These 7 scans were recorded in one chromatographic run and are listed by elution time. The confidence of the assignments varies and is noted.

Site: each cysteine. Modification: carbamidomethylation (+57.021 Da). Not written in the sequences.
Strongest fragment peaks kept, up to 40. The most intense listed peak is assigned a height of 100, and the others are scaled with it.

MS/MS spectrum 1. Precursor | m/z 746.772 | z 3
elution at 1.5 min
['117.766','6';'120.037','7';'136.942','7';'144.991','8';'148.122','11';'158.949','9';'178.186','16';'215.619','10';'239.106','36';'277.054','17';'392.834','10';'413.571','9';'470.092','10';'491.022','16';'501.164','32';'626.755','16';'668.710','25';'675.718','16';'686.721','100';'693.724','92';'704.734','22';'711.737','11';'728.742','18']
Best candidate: unassigned

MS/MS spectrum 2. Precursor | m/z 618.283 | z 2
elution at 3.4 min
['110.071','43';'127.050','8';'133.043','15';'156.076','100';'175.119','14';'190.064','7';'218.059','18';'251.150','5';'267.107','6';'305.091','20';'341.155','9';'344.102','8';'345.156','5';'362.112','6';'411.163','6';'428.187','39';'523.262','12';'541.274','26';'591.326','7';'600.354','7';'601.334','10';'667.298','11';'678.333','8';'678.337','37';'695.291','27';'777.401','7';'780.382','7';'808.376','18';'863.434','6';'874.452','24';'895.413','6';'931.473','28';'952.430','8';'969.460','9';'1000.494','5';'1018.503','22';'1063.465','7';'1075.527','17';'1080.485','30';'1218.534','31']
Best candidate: not identified

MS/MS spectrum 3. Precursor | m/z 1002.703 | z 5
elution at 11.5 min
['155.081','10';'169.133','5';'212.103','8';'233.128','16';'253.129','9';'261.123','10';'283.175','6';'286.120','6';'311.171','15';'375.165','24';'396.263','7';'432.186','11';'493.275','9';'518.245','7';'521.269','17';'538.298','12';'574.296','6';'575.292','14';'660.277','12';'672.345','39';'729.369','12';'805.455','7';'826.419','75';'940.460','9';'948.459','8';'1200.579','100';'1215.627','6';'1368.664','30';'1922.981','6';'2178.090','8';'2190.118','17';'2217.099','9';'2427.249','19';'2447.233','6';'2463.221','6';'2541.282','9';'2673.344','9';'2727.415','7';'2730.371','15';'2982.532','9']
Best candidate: no confident match

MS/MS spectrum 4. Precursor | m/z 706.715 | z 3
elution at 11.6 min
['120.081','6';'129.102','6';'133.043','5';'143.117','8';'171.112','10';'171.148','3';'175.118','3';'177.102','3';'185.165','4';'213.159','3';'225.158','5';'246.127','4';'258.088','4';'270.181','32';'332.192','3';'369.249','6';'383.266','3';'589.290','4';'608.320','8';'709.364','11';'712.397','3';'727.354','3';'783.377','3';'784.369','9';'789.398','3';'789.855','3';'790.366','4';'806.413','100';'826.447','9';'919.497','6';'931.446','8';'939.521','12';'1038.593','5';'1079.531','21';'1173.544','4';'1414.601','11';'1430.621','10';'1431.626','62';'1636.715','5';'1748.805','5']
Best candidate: unknown

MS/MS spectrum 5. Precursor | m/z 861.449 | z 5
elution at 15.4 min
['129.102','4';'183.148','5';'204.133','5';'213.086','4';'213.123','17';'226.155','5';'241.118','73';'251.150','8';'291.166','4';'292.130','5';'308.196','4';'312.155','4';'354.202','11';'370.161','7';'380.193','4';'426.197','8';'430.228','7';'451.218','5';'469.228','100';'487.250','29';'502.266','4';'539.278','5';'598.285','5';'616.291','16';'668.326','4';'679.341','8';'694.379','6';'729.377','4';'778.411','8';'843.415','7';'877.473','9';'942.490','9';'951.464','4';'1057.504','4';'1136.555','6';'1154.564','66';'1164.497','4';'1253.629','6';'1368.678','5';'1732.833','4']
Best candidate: unassigned

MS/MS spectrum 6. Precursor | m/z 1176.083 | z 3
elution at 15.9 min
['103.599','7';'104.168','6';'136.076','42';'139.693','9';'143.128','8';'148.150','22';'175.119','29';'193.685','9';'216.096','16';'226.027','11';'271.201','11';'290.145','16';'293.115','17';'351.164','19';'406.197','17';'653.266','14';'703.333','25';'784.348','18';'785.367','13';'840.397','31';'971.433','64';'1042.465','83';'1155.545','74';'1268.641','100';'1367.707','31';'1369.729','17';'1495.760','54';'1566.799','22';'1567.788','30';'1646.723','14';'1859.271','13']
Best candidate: no reliable match

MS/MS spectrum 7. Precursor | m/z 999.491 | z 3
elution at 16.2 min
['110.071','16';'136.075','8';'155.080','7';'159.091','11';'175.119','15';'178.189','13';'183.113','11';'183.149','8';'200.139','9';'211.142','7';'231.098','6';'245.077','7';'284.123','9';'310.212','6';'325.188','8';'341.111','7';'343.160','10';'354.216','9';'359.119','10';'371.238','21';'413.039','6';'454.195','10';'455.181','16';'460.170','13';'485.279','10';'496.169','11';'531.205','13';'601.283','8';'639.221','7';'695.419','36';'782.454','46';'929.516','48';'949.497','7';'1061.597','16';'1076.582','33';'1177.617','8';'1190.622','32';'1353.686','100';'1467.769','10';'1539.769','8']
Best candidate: no peptide assigned

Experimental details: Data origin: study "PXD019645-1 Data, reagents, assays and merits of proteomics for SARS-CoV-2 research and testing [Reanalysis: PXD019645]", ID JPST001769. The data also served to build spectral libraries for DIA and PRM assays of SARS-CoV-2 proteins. Proteolysis: trypsin. These spectra were measured on Orbitrap Fusion Lumos.